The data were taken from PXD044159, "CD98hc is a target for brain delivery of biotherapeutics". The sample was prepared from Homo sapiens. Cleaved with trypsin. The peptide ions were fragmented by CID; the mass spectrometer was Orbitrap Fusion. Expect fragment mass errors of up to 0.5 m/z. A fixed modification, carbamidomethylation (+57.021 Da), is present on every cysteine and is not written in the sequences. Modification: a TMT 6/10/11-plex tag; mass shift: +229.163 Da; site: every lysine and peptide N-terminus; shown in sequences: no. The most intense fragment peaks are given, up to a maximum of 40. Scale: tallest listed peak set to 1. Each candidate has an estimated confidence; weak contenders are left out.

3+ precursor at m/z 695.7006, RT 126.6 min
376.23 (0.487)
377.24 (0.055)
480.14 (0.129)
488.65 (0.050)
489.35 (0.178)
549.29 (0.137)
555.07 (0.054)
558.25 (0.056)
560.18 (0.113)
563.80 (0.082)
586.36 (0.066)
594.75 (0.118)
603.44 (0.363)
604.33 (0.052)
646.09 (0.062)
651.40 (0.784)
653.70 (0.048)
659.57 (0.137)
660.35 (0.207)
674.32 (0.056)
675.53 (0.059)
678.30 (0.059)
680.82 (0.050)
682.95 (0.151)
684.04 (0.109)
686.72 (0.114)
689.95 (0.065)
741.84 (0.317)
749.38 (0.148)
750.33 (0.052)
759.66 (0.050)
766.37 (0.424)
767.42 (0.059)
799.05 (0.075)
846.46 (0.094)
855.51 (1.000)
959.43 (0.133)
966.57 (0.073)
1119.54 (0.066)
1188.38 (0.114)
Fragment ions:
* 376.23 = y1 +K
* 489.35 = y2 +L
* 603.44 = y3 +N
* 766.37 = y4 +Y
* 966.57 = y6 +SI
* 563.80 = y7++ +C
* 959.43 = b7
* 480.14 = b7++
* 1119.54 = b8 +C
* 560.18 = b8++
* 660.35 = b10++ +SI
* 741.84 = b11++ +Y
* 799.05 = b12++ +N
* 855.51 = b13++ +L
* 586.36 = y3-NH3
* 749.38 = y4-NH3
* 594.75 = b9-H2O++
* 651.40 = b10-H2O++
* 846.46 = b6 or b13-H2O++
* 377.24 = y1 isotope
* 604.33 = y3 isotope
* 750.33 = y4-NH3 isotope
* 767.42 = y4 isotope
Candidates, best first:
#1 CGGLDNICSIYNLK | 0.99
Chemical formula: C84[13C]8H151N21[15N]2O27S2 | Calculated monoisotopic mass: 2084.0800 Da | Precursor error: -0.0 ppm | Share of listed intensity explained: 79% | Backbone bonds with an ion: 6 of 13